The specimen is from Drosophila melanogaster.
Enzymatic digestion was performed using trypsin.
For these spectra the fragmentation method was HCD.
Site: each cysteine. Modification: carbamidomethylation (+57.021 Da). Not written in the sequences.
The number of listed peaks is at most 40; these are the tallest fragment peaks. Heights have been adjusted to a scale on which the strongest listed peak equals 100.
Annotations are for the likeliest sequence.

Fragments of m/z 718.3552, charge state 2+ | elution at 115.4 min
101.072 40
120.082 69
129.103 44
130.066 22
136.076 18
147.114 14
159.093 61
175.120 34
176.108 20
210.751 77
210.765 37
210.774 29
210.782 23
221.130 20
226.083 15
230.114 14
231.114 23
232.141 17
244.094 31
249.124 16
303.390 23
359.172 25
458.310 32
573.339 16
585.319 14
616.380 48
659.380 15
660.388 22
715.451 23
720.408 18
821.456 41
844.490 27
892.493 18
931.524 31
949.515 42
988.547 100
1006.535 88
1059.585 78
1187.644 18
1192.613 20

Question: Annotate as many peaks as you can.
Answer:
* 175.120 = y1
* 458.310 = y4
* 573.339 = y5
* 720.408 = y6
* 821.456 = y7
* 892.493 = y8
* 949.515 = y9
* 1006.535 = y10
* 1192.613 = y11
* 244.094 = b2
* 226.083 = b2-H2O
* 230.114 = int(GAT)
* 120.082 = immonium F
* 159.093 = immonium W

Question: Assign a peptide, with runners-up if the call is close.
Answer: ENWGGATFDVALR
Match confidence: near certain, 99%